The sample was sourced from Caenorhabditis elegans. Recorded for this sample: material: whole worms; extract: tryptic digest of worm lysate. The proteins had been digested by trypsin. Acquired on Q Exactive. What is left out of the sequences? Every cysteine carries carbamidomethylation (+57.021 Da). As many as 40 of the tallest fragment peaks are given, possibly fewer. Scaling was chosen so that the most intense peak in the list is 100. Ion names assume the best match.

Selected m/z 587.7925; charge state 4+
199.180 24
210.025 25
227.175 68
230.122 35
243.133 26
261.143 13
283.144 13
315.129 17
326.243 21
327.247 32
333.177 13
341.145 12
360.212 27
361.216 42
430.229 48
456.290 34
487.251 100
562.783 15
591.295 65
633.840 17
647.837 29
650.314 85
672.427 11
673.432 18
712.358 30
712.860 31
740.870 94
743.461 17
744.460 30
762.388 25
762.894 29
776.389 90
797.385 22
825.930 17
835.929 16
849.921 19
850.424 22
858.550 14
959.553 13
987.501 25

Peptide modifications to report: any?
No.

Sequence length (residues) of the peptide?
Number of residues: 21.

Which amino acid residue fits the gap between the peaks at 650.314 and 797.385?
Taking the difference yields 147.071, in agreement with phenylalanine (F), residue mass 147.068.

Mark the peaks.
487.25: y5
740.87: b13++
776.39: b14++
650.31: y6
591.30: b10++
430.23: y4
712.86: b12++ isotope
712.36: b12++
647.84: b11++
243.13: int(IE)
987.50: b8
797.39: y7
850.42: b15++ isotope
849.92: b15++
562.78: b9++
333.18: y3
341.15: int(GPGE)

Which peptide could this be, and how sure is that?
- WREPSLAFHGIEGAFYGPGEK, very strong

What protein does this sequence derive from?
Peptidase M20 dimerisation domain-containing protein (pes-9, O18000), residues 309 to 329.

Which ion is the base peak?
You are looking at y5 at m/z 487.251, which corresponds to the last 5 residues (GPGEK), charge 1+.

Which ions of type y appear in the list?
y3, y4, y5, y6 and y7.